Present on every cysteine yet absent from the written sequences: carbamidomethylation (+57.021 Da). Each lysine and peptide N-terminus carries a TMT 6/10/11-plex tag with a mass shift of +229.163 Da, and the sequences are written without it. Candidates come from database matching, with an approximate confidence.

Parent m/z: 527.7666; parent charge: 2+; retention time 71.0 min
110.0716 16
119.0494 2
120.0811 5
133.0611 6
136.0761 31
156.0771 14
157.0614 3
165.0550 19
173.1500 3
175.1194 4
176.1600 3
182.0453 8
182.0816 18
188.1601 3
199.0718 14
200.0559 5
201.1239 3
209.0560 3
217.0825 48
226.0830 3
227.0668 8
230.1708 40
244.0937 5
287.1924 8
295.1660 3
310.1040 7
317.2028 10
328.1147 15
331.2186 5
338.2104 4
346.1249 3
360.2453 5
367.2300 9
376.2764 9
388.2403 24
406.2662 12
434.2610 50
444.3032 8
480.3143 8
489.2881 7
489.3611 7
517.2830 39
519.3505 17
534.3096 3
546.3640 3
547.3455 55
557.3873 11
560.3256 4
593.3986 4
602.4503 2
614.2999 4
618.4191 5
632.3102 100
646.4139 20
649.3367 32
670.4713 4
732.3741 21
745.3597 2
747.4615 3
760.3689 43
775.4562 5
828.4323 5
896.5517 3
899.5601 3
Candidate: SAEDQLY
Confidence in the match: very strong
PTMs: only the fixed ones
Chemical formula: C43[13C]4H72N9[15N]O17
Monoisotopic mass: 1053.5181 Da
Bonds covered: 6 of 6
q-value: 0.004
Protein match: Cytochrome b-c1 complex subunit 2, mitochondrial (QCR2, P07257)
Measured neutral mass: 1053.519 Da
Termini: one end was not made by the enzyme
Matched peaks:
136.0761,imm(Y)
182.0816,y_1
230.1708,intact tag
295.1660,y_2
317.2028,b_1
360.2453,a_2
388.2403,b_2
489.2881,a_3
517.2830,b_3
614.2999,b_4-18
632.3102,b_4
732.3741,a_5
760.3689,b_5

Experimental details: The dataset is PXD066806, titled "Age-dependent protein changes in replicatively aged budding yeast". Source species: Saccharomyces cerevisiae. The sample: strain: BY4743 (diploid); material: isolated nuclei. Digested with trypsin. MS used: Q Exactive.